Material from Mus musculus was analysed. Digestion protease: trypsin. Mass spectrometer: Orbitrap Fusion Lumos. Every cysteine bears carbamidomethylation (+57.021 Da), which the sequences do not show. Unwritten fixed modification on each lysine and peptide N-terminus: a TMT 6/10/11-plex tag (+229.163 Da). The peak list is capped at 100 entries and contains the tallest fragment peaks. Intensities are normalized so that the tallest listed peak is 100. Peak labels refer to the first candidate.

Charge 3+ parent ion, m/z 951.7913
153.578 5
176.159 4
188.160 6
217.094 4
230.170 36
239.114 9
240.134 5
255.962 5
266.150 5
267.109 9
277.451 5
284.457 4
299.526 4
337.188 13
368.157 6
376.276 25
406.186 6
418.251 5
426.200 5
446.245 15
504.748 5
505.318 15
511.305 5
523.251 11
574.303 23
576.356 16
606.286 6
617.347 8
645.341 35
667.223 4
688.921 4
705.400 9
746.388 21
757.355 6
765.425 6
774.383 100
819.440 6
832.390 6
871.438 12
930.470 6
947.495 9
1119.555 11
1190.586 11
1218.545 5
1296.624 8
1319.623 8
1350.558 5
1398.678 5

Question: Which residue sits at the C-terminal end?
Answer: K = lysine.

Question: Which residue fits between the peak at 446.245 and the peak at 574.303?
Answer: The gap equals 128.058 and corresponds to glutamine (Q), which has a residue mass of 128.059.

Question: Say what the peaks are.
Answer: 376.276 -> y1 +K; 505.318 -> y2 +E; 576.356 -> y3 +A; 705.400 -> y4 +E; 819.440 -> y5 +N; 947.495 -> y6 +Q; 1119.555 -> y8 +GD; 1190.586 -> y9 +A; 1319.623 -> y10 +E; 446.245 -> b2 +SE; 574.303 -> b3 +Q; 645.341 -> b4 +A; 774.383 -> b5 +E; 871.438 -> b6 +P; 1296.624 -> b11; 832.390 -> b14++ +THE; 930.470 -> y6-NH3; 523.251 -> y7-NH3++; 757.355 -> b5-NH3; 418.251 -> a2; 617.347 -> a4; 746.388 -> a5; 239.114 -> internal TH; 240.134 -> internal PAA; 266.150 -> internal PPA; 267.109 -> internal HE; 337.188 -> internal PPAA; 368.157 -> internal THE; 426.200 -> internal QAEP; 230.170 -> whole tag

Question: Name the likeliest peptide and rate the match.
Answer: SEQAEPPAAADTHEAGDQNEAEK
Assignment confidence: 0.99
Not ruled out: -

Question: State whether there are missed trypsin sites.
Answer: No site was missed.

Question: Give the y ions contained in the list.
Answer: y1, y2, y3, y4, y5, y6, y8, y9 and y10.